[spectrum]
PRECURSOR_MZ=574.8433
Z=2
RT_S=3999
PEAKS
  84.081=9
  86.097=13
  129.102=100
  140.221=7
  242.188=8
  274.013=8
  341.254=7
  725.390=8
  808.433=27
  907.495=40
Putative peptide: IKVGTFTLNR
ID confidence: 0.60
Alternatives: something unlisted (confidence 0.40)
Observed mass: 1147.672 Da
Annotated peaks: {"84.081": "imm K-NH3", "86.097": "imm L/I", "242.188": "b2", "341.254": "b3", "808.433": "y7", "907.495": "y8"}

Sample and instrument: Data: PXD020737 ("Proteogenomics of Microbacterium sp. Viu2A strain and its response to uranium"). The sample was obtained from Microbacterium sp. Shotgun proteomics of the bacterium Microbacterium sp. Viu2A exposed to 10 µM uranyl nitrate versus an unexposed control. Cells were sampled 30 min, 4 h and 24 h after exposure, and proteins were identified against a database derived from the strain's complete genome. Experimental condition: strain: Viu2A. The proteins were cleaved with trypsin. The instrument was Q Exactive HF.